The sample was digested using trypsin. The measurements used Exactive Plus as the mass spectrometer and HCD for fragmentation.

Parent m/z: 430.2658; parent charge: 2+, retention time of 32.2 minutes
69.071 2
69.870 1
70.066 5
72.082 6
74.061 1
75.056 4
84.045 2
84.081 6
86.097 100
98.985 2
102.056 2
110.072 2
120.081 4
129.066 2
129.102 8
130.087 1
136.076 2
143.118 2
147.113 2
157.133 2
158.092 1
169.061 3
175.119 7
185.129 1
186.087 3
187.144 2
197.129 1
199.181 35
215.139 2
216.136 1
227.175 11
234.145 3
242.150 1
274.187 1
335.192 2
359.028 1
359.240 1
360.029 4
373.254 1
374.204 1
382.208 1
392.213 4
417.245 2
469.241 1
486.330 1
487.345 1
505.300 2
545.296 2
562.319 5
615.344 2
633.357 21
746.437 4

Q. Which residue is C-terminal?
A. Lysine, written K.

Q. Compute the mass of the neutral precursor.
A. 858.517 Da, which is the difference m/z − 1.00728 multiplied by 2.

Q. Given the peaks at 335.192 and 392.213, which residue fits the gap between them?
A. The step is 57.021; glycine (G) has residue mass 57.021 and matches it.

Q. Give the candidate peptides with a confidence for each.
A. ILAGLGTSK (confident, 99%)

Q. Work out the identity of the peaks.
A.
86.097 immonium L/I
199.181 a_2
633.357 y_7
227.175 b_2
129.102 y_1-H2O
84.081 immonium K-NH3
562.319 y_6
392.213 y_4
746.437 y_8
234.145 y_2
157.133 internal LA-CO
147.113 y_1
615.344 y_7-H2O
335.192 y_3
545.296 y_6-NH3
505.300 y_5
129.066 internal AG
185.129 internal LA
130.087 y_1-NH3
374.204 y_4-H2O
242.150 internal LAG
74.061 immonium T
216.136 y_2-H2O

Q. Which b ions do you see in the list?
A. b2.